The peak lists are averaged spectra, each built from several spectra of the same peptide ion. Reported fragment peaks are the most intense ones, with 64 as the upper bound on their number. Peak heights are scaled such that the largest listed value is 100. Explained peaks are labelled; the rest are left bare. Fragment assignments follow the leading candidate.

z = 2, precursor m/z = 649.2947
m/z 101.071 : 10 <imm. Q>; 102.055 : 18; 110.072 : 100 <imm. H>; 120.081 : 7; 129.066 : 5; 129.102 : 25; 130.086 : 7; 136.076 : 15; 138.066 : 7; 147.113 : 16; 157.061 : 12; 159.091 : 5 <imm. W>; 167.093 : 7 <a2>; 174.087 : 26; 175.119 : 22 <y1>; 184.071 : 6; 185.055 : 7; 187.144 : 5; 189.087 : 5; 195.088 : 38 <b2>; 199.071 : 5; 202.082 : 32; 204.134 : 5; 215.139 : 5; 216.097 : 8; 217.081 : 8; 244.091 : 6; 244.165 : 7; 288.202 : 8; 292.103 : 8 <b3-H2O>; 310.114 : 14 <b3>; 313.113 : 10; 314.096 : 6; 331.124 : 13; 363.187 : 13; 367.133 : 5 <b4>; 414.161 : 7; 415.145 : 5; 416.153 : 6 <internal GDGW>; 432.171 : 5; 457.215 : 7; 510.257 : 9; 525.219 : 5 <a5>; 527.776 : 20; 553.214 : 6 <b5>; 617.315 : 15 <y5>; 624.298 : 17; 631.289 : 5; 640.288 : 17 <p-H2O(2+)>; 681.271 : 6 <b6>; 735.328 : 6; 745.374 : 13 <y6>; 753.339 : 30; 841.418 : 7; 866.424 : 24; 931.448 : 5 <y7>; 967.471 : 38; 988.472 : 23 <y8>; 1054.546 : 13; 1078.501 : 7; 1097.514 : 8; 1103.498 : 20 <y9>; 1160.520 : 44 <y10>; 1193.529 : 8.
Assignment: HGDGWQGWQAR [98%]
Modifications: none
Elemental formula: C57H76N20O16
Monoisotopic mass: 1296.5748 Da
Intensity explained: 42%
Cleavages seen: 7 of 10
Taxon: Escherichia coli
Residues whose order the peaks leave open: G7-A10
Another precursor seems to contribute: NSETLENFSEK (2+), giving y1 147.113, b2 202.082, b3 331.124, y3 363.187, b4 432.171, y4 510.257, y5 624.298, y6 753.339, y7 866.424, y8 967.471

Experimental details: Material from Escherichia coli was analysed. MS/MS fragmentation: HCD.